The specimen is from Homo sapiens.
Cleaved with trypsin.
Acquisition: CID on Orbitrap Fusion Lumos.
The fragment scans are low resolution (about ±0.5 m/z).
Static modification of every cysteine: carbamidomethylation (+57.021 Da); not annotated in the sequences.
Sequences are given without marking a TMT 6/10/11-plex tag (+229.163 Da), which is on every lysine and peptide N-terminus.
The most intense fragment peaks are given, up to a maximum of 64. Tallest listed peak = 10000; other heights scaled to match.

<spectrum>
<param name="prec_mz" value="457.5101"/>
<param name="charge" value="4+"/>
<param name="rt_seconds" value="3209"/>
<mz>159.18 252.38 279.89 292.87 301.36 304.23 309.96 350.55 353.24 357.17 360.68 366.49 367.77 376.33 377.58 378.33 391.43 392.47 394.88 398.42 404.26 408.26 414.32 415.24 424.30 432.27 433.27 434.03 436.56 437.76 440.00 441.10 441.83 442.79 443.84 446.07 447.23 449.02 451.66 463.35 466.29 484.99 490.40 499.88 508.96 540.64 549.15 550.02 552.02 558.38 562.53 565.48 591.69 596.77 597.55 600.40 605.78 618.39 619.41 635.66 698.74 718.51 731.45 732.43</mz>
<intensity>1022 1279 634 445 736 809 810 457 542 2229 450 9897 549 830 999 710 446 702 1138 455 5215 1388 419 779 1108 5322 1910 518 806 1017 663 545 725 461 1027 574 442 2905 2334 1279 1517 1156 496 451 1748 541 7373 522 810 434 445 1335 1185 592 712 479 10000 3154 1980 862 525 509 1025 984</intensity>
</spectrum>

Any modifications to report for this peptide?
No modifications to list.

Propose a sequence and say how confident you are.
RRPDTLQLWQER
Assignment confidence: 98%
Other possibilities: none found

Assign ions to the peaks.
605.78: b8++; 366.49: b7+++ or y5++; 549.15: b7++; 432.27: y3; 404.26: b8+++; 618.39: y4; 433.27: y3 isotope; 508.96: b10+++; 466.29: b9+++; 484.99: b6++; 731.45: y5; 159.18: imm(W); 309.96: y4++; 552.02: b11+++; 304.23: y2; 600.40: y4-H2O; 414.32: y3-H2O

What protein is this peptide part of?
Leucine-rich repeat and calponin homology domain-containing protein 4 (LRCH4, O75427), residues 403 to 414.

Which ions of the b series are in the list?
b6, b7, b8, b9, b10 and b11.